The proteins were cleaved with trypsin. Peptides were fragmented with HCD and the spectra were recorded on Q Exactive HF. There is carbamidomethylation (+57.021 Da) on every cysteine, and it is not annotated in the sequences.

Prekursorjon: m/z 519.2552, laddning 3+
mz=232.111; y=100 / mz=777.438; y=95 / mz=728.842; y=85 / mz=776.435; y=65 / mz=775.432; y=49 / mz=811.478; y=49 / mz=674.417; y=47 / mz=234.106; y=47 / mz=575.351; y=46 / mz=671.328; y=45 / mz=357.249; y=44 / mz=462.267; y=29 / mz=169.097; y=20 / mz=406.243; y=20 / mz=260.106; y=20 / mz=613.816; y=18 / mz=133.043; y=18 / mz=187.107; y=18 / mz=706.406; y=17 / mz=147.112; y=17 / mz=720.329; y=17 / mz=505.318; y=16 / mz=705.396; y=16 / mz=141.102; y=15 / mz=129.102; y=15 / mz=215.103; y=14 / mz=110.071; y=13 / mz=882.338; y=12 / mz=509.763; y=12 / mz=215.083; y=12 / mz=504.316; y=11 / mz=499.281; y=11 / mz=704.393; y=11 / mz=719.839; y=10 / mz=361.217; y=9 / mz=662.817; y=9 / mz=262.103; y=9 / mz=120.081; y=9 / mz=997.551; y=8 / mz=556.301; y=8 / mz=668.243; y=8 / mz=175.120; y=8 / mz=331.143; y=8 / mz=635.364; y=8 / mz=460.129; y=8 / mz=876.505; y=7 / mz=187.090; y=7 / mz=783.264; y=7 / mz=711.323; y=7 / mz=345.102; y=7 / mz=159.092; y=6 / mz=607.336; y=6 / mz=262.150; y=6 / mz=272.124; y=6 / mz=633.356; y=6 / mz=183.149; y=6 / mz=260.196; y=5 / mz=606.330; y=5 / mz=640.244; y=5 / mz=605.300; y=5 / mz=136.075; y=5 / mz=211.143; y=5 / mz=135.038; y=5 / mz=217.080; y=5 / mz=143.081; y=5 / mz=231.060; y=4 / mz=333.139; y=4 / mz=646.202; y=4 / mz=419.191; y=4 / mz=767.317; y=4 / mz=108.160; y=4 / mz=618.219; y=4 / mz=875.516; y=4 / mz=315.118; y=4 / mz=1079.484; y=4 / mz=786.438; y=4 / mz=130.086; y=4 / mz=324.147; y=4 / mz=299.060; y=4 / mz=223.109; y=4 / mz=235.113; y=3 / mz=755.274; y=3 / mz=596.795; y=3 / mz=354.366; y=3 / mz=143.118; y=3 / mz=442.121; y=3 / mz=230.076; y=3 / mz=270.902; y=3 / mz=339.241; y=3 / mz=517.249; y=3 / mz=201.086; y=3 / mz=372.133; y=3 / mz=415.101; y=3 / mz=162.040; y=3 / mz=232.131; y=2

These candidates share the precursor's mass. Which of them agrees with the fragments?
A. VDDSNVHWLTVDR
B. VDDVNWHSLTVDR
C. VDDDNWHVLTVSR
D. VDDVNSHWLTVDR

C

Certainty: secure
Peaks accounted for:
  175.120 y_1+
  262.150 y_2+
  361.217 y_3+
  462.267 y_4+
  575.351 y_5+
  674.417 y_6+
  811.478 y_7+
  406.243 y_7++
  997.551 y_8+
  499.281 y_8++
  556.301 y_9++
  613.816 y_10++
  671.328 y_11++
  728.842 y_12++
  215.103 b_2+
  882.338 b_7+
  605.300 y_10-NH3++
  662.817 y_11-NH3++
  719.839 y_12-H2O++
  720.329 y_12-NH3++
  187.107 a_2+
  345.102 internal DDN
  460.129 internal DDDN
  110.071 immonium H
  159.092 immonium W